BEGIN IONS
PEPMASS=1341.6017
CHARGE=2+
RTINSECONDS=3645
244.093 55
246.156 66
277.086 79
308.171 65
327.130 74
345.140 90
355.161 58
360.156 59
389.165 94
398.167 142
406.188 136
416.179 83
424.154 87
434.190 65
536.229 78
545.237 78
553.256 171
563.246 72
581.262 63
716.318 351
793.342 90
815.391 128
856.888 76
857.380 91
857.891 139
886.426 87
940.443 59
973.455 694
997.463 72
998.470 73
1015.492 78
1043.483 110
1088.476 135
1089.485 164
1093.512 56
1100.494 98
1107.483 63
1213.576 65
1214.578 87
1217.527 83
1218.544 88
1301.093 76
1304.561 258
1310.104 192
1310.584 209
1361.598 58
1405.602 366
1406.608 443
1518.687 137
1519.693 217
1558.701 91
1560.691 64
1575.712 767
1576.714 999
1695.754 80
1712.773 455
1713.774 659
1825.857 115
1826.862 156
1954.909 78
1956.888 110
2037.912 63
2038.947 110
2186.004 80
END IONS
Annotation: 244.093 [b3-H2O], 246.156 [y2], 345.140 [b4-H2O], 389.165 [y3-NH3], 406.188 [y3], 416.179 [b5-H2O], 434.190 [b5], 536.229 [y4-NH3], 553.256 [y4], 716.318 [y5], 815.391 [y6], 857.380 [y15++], 886.426 [y7], 973.455 [y8], 1043.483 [y18++], 1695.754 [y15-H2O], 1713.774 [y15], 1826.862 [y16], 1954.909 [y17]
Candidates, best first: {"SSSTAYMQLSSLTSENSAVYFC[Carbamidomethyl]AR + a sodium ion in place of a proton (+21.982 Da) (site open)": "90%"}

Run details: Proteins were subjected to digestion with trypsin. Setup: Q Exactive, HCD.